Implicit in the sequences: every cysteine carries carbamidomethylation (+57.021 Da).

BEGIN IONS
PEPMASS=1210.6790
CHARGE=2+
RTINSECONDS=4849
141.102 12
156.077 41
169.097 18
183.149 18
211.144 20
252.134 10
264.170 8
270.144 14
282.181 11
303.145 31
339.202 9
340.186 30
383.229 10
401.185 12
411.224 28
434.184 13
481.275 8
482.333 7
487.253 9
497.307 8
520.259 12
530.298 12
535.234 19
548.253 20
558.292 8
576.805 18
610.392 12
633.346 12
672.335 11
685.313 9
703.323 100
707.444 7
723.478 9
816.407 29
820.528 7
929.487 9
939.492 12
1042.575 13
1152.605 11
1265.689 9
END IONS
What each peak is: 156.077 [y1 +H], 303.145 [y2 +F], 434.184 [y3 +M], 535.234 [y4 +T], 703.323 [y6 +PA], 816.407 [y7 +L], 929.487 [y8 +L], 1042.575 [y9 +L], 169.097 [b2 +AP], 282.181 [b3 +L], 411.224 [b4 +E], 558.292 [b5 +F], 672.335 [b7 +GG], 939.492 [b10 +PLG], 1152.605 [b13 +AAA], 1265.689 [b14 +L], 685.313 [y6-H2O], 264.170 [b3-H2O], 141.102 [a2], 383.229 [a4], 530.298 [a5], 183.149 [int(PL-CO)], 211.144 [int(PL)], 252.134 [int(PAT-H2O)], 270.144 [int(PAT)], 339.202 [int(PLGA)], 340.186 [int(PLE)], 401.185 [int(PATM)], 481.275 [int(PLGAAA)], 487.253 [int(PLEF)], 548.253 [int(PATMF)]
Proposed sequence: APLEFGGPLGAAALLLLLPATMFH
ID confidence: 99%
Calculated monoisotopic mass: 2419.3338 Da | Precursor error: +4.0 ppm | Backbone bonds with an ion: 16 of 23 | Protein's organism: Homo sapiens | Precursor neutral mass: 2419.343 Da | Residues the ladder does not order: A1-P2, P8-G10, P19-A20

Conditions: Derived from Homo sapiens. Recorded for this sample: clinical group: histologically normal; time: fetal; material: testis; extract: basic reversed-phase peptide fractionation; method: basic reversed-phase fractionation, LTQ Orbitrap Elite; fraction: 05. Fragmentation: HCD.